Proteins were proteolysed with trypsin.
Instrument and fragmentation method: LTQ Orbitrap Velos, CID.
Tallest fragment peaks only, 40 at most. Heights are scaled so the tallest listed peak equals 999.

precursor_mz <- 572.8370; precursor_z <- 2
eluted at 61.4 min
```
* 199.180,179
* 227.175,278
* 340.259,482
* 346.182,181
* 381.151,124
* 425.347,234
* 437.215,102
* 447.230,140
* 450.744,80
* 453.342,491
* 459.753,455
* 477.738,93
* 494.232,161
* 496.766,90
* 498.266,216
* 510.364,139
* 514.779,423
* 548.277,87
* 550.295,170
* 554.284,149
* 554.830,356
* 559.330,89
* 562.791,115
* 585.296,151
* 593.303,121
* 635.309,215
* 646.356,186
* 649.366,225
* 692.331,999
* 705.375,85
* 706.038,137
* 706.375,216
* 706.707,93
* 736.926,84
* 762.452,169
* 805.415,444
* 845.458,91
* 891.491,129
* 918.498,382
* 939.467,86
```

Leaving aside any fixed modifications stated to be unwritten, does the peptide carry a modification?
None to report.

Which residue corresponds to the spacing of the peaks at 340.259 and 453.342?
A residue mass of 113.084, that of leucine or isoleucine (L/I), matches the observed gap of 113.083.

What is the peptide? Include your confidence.
ILLIGSTTGNR (confidence 99%)

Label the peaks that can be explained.
692.331 -> y7; 453.342 -> b4; 340.259 -> b3; 459.753 -> y9 2+; 805.415 -> y8; 918.498 -> y9; 227.175 -> b2; 425.347 -> a4; 635.309 -> y6; 346.182 -> y3; 199.180 -> a2; 447.230 -> y4; 510.364 -> b5; 548.277 -> y5; 450.744 -> y9-H2O 2+

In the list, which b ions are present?
b2, b3, b4 and b5.

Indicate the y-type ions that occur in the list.
y3, y4, y5, y6, y7, y8 and y9.

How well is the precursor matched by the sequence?
With a calculated m/z of 572.8379, the error comes to -1.5 ppm.